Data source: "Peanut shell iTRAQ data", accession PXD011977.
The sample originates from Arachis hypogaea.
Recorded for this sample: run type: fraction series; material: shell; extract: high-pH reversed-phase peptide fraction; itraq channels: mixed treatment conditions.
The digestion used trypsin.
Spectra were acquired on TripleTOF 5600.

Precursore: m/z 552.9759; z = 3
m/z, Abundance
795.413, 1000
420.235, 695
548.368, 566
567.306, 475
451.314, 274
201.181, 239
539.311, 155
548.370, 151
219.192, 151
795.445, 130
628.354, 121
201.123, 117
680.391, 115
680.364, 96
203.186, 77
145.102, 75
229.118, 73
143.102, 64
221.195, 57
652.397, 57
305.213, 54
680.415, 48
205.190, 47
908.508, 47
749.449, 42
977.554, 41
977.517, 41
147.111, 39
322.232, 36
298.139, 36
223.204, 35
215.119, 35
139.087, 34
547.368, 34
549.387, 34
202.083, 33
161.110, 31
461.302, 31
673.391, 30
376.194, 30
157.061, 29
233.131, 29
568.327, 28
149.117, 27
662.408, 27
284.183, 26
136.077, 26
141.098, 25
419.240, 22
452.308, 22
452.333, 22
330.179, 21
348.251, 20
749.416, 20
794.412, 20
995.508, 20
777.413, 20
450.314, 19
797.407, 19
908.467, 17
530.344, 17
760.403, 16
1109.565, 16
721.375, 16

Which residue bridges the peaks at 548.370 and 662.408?
Observed difference: 114.038. Matching residue: asparagine (N). Residue mass: 114.043.

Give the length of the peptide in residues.
9 amino acid residues.

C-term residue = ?
The residue is lysine (K).

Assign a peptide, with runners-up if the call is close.
1. [+304.2054]-DFLDISNPK[+304.2054] (0.99)

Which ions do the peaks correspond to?
internal-IS at 201.123, internal-SN at 202.083, internal-LD at 229.118, tag ion at 305.213, b1 at 420.235, y1 at 451.314, a2 at 539.311, y2 at 548.370, b2 at 567.306, a3 at 652.397, y3 at 662.408, b3 at 680.391, y4 at 749.449, b4-H2O at 777.413, b4 at 795.413, b5 at 908.508, b6-H2O at 977.517, y6 at 977.554, b6 at 995.508, b7 at 1109.565

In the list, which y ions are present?
y1, y2, y3, y4 and y6.

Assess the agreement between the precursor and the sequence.
A theoretical m/z of 552.9854 puts the error at -17.2 ppm.

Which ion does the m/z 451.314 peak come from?
Assignment for m/z 451.314: y1, i.e. the last residue (K), charge 1+.